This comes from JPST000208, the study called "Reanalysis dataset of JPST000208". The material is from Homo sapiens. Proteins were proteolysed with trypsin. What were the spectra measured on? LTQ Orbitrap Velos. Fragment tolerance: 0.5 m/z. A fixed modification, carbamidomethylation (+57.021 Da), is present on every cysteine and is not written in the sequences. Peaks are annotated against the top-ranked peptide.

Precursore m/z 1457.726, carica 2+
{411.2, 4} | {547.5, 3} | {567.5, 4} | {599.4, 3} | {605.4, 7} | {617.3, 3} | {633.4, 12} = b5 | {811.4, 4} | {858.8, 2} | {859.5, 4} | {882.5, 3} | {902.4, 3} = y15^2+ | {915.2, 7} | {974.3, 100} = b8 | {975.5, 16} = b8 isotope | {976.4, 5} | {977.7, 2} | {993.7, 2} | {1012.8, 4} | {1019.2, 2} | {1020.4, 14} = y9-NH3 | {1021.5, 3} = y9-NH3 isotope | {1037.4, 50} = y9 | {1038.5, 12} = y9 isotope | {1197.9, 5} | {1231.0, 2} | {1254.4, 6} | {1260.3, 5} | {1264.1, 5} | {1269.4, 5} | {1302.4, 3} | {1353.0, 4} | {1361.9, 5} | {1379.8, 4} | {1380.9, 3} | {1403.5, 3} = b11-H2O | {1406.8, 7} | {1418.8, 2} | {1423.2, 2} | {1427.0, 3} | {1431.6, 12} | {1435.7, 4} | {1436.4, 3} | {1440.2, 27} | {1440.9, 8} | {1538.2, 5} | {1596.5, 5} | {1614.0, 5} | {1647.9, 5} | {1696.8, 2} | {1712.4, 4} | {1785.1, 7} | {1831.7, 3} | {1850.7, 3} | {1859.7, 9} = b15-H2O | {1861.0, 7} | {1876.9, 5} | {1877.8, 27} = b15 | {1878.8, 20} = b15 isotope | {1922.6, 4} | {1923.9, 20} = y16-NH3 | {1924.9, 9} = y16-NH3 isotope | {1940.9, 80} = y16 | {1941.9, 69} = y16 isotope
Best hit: YLRAEPEDHYFLLTEPPLNTPENR
Match confidence: 0.90
Theoretical neutral mass: 2913.4297 Da
Matched intensity: 66%
Backbone bonds with an ion: 4 of 23
From protein: Actin-related protein 3 (ACTR3, P61158)
Protein positions: 100-123
Taxon: Homo sapiens
Measured neutral mass: 2913.437 Da
Order taken from the database: Y1-E5, P6-D8, Y10-E15, P16-R24